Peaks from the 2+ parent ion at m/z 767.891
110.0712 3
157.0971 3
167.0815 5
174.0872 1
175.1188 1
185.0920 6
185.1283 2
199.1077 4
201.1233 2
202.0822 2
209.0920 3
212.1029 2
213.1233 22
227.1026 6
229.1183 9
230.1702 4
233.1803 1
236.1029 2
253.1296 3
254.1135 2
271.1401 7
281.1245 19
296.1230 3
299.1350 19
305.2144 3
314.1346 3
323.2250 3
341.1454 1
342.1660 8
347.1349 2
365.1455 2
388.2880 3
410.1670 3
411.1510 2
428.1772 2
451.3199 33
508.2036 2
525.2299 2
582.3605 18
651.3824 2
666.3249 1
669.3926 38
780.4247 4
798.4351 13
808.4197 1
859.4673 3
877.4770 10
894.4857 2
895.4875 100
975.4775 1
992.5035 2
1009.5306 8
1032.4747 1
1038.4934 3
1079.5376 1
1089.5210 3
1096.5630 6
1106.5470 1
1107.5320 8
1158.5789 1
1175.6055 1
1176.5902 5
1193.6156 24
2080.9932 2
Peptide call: (+42.01)-AVEPSNPESMK(+304.21)
P(correct): 99%
PTMs: acetylation on the N-terminus and a TMTpro tag on K11
Explained intensity: 86%
From protein: Copine 4 (Cpne4, A0ABK0LVU1)
Position in protein: 2-12
Protein's organism: Rattus norvegicus
Neutral mass: 1533.767 Da
Order taken from the database: A1-V2
Marked peaks: y_1 +K(+304.21) = 451.3199 | y_2 +M = 582.3605 | y_3 +S = 669.3926 | y_4 +E = 798.4351 | y_5 +P = 895.4875 | y_6 +N = 1009.5306 | y_7 +S = 1096.5630 | y_8 +P = 1193.6156 | b_2 +(+42.01)-AV = 213.1233 | b_3 +E = 342.1660 | y_3-H2O = 651.3824 | y_4-H2O = 780.4247 | y_5-H2O = 877.4770 | y_6-NH3 = 992.5035 | y_7-NH3 = 1079.5376 | y_8-H2O = 1175.6055 | y_8-NH3 = 1176.5902 | a_2 = 185.1283 | int. PS-CO = 157.0971 | int. PS-H2O = 167.0815 | int. SN-CO = 174.0872 | int. PS = 185.0920 | int. EP-CO = 199.1077 | int. VE-CO = 201.1233 | int. SN = 202.0822 | int. EP-H2O = 209.0920 | int. NP = 212.1029 | int. EP = 227.1026 | int. VE = 229.1183 | int. PSN-H2O = 281.1245 | int. EPS-H2O = 296.1230 | int. PSN = 299.1350 | int. EPS = 314.1346 | int. NPE = 341.1454 | int. EPSN = 428.1772 | int. PSNPE = 525.2299 | whole tag = 305.2144

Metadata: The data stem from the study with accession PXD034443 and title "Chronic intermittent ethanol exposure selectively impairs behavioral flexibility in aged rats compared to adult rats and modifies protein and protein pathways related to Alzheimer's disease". The sample analysed here came from Rattus norvegicus. Sample conditions: material: hippocampus; time: young adult (8 weeks old at start); tmt mix: ethanol gavage and water gavage rats; fraction: 7. The sample was digested using trypsin. The experiment used Q Exactive HF as its mass spectrometer.